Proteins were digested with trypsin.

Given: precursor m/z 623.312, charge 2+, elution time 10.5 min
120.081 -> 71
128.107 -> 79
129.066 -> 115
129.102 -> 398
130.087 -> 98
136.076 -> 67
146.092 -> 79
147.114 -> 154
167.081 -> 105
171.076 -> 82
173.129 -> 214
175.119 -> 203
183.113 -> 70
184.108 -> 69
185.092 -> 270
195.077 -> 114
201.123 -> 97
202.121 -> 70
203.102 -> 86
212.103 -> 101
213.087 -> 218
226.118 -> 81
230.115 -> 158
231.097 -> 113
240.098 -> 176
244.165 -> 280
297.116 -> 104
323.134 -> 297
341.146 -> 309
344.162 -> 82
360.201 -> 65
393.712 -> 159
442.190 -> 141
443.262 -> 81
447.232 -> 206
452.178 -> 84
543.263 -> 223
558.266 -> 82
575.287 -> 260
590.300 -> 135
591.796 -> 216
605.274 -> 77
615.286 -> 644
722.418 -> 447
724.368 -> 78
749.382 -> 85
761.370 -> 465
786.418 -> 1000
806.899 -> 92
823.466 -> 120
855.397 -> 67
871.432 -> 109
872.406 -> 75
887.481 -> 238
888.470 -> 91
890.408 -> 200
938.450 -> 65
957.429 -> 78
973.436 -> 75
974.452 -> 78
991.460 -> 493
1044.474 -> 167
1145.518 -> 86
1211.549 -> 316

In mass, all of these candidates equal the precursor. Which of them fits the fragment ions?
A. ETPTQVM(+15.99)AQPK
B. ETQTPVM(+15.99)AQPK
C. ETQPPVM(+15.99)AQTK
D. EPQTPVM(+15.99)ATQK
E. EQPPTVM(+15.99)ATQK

B
b and y ions matched in the spectrum: 5 for A, 8 for B, 3 for C, 1 for D and 1 for E.

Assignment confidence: very high, 99%
Fragment matches:
- y1, 147.11
- y2, 244.17
- y4, 443.26
- y5, 590.30
- y7, 786.42
- y7^2+, 393.71
- y8, 887.48
- b2, 231.10
- y1-18, 129.10
- y1-17, 130.09
- y7-64, 722.42
- y8-64, 823.47
- b2-18, 213.09
- b3-18, 341.15
- b4-18, 442.19
- a2, 203.10
- PVM(+15.99) internal, 344.16
- PVM(+15.99)AQ internal, 543.26
Looks chimeric with: QQTEWQSGQR [z=2] - y1 175.12, y3 360.20, y4 447.23, y5 575.29, y6 761.37, y7 890.41, y8 991.46